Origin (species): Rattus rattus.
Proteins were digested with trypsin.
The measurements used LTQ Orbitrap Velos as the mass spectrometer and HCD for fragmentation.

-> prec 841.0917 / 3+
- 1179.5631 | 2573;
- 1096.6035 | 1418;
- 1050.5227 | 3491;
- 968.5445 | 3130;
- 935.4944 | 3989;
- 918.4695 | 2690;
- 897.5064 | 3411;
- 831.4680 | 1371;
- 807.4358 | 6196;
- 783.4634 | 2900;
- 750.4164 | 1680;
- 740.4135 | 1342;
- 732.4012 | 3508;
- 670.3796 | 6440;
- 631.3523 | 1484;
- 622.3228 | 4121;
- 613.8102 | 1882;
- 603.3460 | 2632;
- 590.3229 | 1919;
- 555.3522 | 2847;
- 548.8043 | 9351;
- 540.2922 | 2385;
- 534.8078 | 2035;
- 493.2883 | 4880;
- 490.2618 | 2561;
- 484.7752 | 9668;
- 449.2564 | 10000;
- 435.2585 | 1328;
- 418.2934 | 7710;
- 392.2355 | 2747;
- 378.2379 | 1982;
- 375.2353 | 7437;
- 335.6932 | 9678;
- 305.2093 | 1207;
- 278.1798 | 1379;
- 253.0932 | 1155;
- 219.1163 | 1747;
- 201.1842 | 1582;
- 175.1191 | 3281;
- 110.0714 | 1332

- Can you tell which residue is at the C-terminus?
  Arginine (R)

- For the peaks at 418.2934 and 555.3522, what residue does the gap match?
  The residue mass of histidine (H) is 137.0589, which matches the gap of 137.0588.

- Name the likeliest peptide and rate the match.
  (itraq8)-LHDINAQM(ox)VEDQGFLDSLR (almost certain, 99%)

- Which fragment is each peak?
  110.0714,imm H
175.1191,y1
253.0932,int HD
278.1798,b2 2+
305.2093,whole tag
335.6932,b3 2+
375.2353,y3
392.2355,b4 2+
418.2934,b1
449.2564,b5 2+
484.7752,b6 2+
490.2618,y4
540.2922,b7-NH3 2+
548.8043,b7 2+
555.3522,b2
603.3460,y5
613.8102,b8-NH3 2+
622.3228,b8 2+
670.3796,b3
732.4012,y6-H2O
750.4164,y6
783.4634,b4
807.4358,y7
897.5064,b5
918.4695,y8-NH3
935.4944,y8
968.5445,b6
1050.5227,y9
1096.6035,b7
1179.5631,y10

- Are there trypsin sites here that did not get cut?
  There are none.

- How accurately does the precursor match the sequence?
  The m/z should be 841.0935 in theory, so the error is -2.1 ppm.